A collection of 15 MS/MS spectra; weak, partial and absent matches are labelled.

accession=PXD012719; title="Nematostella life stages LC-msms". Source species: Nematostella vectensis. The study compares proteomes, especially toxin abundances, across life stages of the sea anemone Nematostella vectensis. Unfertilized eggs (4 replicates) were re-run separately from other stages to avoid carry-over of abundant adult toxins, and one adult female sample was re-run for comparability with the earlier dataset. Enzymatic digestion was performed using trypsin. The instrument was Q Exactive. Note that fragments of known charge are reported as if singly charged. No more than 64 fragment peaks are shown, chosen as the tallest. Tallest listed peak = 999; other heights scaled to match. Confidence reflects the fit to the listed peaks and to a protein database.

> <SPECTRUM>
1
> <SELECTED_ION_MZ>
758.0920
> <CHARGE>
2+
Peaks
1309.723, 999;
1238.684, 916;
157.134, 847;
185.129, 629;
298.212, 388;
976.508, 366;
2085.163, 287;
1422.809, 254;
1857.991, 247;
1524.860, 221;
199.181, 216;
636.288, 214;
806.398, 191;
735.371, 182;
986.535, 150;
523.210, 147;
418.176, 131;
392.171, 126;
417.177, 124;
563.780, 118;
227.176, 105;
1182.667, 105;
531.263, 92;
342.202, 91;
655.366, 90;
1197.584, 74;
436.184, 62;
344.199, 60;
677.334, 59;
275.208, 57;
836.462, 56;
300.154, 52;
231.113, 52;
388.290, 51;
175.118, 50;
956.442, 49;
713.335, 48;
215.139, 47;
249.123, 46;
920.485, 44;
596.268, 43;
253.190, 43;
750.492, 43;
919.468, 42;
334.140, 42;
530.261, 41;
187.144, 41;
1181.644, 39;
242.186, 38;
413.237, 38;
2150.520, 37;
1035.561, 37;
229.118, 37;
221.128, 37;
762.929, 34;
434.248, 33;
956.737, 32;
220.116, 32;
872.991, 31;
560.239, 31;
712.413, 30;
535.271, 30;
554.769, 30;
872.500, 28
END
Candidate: unknown

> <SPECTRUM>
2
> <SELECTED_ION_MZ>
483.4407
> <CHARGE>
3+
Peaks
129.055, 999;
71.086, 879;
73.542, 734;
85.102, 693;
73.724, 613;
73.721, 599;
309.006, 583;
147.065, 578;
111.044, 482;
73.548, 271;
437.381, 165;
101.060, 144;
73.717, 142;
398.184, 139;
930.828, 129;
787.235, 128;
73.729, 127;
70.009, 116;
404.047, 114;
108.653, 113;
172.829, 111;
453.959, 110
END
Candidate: not identified

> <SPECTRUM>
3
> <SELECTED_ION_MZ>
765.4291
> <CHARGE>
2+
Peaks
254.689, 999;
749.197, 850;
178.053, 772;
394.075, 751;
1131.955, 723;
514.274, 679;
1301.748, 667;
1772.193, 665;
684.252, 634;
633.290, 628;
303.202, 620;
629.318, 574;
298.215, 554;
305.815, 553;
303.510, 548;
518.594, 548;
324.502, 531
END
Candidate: no reliable match

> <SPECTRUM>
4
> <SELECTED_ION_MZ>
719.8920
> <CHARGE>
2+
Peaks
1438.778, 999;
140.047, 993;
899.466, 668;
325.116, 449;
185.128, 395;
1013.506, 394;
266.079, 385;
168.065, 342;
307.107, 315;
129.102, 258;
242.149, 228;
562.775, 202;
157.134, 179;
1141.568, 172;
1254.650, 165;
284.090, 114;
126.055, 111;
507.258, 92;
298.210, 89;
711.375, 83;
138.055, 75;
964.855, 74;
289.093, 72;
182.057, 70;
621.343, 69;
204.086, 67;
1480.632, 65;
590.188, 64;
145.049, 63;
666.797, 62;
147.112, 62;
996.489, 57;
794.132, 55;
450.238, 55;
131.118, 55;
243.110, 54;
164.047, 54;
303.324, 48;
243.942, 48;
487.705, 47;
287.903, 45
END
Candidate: AIIQNPNEQQRK (confidence 90%)
Ions assigned: 129.102 is y1-H2O | 147.112 is y1 | 157.134 is a2 | 185.128 is b2 | 298.210 is b3 | 450.238 is y7++ | 507.258 is y8++ | 562.775 is y9-NH3++ | 711.375 is precursor-NH3++ | 899.466 is y7 | 996.489 is y8-NH3 | 1013.506 is y8 | 1141.568 is y9 | 1254.650 is y10 | 1438.778 is precursor

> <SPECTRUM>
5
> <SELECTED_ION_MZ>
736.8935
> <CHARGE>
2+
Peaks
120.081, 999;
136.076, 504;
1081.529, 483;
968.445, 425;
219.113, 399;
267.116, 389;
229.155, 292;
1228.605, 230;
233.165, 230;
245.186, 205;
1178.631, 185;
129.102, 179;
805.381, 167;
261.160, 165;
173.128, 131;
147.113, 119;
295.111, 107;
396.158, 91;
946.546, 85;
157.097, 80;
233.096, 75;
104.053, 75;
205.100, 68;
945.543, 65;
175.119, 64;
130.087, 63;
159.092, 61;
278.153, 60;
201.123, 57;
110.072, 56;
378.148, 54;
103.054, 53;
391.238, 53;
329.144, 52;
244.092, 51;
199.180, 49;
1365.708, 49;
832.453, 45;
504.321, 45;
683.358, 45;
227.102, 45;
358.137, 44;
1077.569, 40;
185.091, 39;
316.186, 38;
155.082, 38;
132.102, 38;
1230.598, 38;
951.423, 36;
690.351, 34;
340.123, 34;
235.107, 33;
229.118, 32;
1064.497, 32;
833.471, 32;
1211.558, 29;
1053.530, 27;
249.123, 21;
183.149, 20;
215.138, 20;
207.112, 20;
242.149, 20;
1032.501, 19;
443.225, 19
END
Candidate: no reliable match

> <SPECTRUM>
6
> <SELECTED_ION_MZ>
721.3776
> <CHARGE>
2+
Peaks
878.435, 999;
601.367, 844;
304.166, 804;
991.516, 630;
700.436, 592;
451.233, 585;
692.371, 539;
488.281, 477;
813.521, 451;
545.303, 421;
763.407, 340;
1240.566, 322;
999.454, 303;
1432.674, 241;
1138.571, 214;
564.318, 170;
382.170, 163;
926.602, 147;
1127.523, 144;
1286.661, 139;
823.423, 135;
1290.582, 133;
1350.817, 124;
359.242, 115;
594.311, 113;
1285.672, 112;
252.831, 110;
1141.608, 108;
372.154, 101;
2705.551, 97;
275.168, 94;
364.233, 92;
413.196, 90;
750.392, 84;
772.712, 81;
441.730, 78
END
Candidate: VGFFPEAYVEKR (confidence 60%)
Ions assigned: 304.166 is b3 | 451.233 is b4 | 991.516 is y8 | 1138.571 is y9 | 1285.672 is y10

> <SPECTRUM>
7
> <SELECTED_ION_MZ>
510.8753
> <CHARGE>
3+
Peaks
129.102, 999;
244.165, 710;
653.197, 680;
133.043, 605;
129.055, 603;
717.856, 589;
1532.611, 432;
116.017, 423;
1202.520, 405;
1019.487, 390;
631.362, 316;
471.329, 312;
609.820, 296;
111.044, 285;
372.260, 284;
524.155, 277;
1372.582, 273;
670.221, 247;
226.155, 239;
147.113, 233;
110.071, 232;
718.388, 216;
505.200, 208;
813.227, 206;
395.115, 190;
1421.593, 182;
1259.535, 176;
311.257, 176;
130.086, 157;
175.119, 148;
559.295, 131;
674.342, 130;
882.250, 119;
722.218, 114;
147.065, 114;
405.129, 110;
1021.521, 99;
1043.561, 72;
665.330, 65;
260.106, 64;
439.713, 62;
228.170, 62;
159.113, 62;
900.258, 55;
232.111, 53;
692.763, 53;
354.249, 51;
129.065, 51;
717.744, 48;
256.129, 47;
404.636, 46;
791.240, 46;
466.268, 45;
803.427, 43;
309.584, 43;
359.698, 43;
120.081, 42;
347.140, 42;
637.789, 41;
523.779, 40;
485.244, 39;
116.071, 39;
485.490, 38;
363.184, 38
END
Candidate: no confident match

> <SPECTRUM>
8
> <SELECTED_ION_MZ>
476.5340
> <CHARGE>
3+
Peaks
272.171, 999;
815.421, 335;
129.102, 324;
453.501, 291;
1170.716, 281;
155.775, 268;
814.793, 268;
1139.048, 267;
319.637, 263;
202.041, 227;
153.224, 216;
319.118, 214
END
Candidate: M[Oxidation]C[Carbamidomethyl]KSPDGC[Carbamidomethyl]FGPR (confidence 30%)
Ions assigned: 272.171 is y2

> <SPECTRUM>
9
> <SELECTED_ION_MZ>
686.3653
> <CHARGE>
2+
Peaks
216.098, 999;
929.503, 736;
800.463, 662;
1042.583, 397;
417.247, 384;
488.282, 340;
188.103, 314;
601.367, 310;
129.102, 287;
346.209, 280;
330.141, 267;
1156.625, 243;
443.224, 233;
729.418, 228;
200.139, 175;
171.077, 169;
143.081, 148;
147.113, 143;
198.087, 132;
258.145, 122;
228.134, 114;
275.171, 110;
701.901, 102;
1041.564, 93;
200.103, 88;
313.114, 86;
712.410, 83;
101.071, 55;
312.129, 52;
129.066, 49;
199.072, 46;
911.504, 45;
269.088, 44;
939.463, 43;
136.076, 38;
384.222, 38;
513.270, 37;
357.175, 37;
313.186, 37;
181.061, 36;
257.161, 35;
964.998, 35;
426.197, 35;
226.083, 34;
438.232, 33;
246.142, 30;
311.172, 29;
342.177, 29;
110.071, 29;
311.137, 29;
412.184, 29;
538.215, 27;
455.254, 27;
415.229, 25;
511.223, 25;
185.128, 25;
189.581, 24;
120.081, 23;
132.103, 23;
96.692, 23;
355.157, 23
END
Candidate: SQNNTQTIIPQK (confidence 55%)
Ions assigned: 101.071 is immonium Q | 129.102 is y1-H2O | 147.113 is y1 | 188.103 is a2 | 198.087 is b2-H2O | 199.072 is b2-NH3 | 216.098 is b2 | 257.161 is y2-H2O | 258.145 is y2-NH3 | 275.171 is y2 | 312.129 is b3-H2O | 313.114 is b3-NH3 | 330.141 is b3 | 1042.583 is y9 | 1156.625 is y10

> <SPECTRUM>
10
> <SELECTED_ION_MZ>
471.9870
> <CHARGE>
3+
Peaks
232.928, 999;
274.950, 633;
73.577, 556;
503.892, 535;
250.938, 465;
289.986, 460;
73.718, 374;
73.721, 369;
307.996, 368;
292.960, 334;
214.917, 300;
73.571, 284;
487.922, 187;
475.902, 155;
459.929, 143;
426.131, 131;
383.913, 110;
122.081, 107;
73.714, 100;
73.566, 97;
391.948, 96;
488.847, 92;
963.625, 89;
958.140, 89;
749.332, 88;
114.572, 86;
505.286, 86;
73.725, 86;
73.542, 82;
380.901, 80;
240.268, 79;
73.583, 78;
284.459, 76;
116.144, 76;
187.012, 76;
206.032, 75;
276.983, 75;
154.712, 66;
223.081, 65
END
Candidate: no peptide assigned

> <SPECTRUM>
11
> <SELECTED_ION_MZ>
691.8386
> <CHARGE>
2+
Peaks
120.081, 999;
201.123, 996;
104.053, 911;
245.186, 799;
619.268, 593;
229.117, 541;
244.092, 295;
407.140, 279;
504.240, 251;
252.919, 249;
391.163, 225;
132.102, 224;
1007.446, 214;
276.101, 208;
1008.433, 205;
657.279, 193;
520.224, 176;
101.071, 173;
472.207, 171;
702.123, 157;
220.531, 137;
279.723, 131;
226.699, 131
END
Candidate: no confident match

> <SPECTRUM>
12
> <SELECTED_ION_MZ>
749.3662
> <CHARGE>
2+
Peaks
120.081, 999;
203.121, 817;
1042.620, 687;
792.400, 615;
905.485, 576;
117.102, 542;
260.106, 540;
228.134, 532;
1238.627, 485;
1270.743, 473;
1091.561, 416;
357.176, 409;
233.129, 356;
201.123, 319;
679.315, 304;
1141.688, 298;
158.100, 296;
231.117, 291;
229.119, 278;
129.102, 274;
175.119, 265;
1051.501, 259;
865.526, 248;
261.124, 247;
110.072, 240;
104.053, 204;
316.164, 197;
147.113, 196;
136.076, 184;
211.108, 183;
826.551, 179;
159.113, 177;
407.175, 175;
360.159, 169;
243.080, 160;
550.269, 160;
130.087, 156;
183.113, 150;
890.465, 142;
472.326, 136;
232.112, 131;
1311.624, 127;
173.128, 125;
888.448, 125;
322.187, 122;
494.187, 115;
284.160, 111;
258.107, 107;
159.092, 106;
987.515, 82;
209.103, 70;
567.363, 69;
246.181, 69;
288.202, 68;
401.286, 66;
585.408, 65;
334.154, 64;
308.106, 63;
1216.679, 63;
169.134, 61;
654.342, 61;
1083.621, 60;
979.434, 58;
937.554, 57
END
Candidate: VC[Carbamidomethyl]FWLLENNFR (confidence 98%)
Ions assigned: 120.081 is immonium F | 159.092 is immonium W | 175.119 is y1 | 232.112 is a2 | 260.106 is b2 | 322.187 is y2 | 357.176 is internal-LEN | 407.175 is b3 | 494.187 is internal-C[Carbamidomethyl]FW | 550.269 is y4 | 679.315 is y5 | 792.400 is y6 | 905.485 is y7 | 1091.561 is y8 | 1238.627 is y9

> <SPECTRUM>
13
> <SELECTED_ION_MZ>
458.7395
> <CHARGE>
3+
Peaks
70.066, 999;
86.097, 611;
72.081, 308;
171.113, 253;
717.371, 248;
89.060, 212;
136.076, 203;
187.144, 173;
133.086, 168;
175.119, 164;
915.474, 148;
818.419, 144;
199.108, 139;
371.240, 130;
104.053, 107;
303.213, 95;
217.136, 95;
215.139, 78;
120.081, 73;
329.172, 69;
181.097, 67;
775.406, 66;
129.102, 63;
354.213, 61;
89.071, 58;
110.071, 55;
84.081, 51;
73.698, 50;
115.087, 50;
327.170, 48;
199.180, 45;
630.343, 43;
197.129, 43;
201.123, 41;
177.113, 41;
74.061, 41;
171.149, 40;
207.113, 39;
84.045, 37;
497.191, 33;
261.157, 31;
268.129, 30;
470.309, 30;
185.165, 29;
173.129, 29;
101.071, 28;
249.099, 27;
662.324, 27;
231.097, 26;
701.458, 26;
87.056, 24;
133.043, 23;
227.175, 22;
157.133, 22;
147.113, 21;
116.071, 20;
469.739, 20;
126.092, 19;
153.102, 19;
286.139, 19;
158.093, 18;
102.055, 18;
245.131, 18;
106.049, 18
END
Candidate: no reliable match

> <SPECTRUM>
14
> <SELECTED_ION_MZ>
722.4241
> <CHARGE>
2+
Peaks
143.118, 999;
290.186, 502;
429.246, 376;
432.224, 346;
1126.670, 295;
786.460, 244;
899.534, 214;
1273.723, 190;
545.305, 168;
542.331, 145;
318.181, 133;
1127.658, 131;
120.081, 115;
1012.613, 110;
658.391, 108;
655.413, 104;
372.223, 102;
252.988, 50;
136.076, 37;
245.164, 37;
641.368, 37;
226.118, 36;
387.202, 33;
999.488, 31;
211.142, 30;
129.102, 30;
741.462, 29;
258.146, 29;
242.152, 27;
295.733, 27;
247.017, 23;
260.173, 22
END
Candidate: none found

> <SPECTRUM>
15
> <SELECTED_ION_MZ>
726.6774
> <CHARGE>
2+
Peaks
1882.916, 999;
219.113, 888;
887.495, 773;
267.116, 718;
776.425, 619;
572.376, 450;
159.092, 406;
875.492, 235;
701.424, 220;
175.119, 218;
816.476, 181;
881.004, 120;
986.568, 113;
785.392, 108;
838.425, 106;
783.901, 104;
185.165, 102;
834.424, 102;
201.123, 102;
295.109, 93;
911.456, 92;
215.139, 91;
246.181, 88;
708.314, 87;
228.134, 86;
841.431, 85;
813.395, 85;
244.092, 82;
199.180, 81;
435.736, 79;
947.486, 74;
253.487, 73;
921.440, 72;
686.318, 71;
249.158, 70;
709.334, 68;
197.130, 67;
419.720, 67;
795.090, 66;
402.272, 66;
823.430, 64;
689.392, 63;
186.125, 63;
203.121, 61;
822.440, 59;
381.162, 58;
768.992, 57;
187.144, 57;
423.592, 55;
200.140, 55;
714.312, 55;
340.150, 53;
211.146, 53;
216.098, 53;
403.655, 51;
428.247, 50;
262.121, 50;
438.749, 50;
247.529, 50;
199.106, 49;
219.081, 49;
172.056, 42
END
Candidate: not identified